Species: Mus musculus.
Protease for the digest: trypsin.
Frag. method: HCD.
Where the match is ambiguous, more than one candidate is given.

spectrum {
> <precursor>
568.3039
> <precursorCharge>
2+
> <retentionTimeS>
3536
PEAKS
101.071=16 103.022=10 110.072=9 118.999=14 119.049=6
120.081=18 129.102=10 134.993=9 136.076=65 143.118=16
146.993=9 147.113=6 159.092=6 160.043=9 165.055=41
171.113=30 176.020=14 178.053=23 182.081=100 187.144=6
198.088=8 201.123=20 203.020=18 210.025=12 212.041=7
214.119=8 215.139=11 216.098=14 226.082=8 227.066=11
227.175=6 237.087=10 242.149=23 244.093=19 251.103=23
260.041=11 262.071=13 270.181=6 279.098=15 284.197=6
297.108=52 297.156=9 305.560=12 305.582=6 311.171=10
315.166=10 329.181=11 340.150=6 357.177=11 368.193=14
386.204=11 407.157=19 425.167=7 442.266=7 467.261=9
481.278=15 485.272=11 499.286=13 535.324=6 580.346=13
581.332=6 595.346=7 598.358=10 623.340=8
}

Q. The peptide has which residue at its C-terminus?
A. Tyrosine, Y.

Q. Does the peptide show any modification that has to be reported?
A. No, nothing to report.

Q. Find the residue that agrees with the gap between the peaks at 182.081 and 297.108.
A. The match is aspartate (D): gap 115.027, residue mass 115.027.

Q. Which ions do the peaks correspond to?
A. y1 +Y at 182.081, y2 +D at 297.108, y3 +Q at 425.167, b2 +VA at 171.113, b3 +V at 270.181, b5 +NT at 485.272, b6 +L at 598.358, y2-H2O at 279.098, y3-H2O at 407.157, b5-H2O at 467.261, b6-H2O at 580.346, b6-NH3 at 581.332, a2 at 143.118, int VNT-H2O at 297.156, int NTL-H2O at 311.171, int VNT at 315.166, int NTL at 329.181, int LQD at 357.177, int AVNT at 386.204, int NTLL at 442.266, immonium Q at 101.071, immonium Y at 136.076

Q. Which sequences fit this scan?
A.
  VAVNTLLQDY | 0.99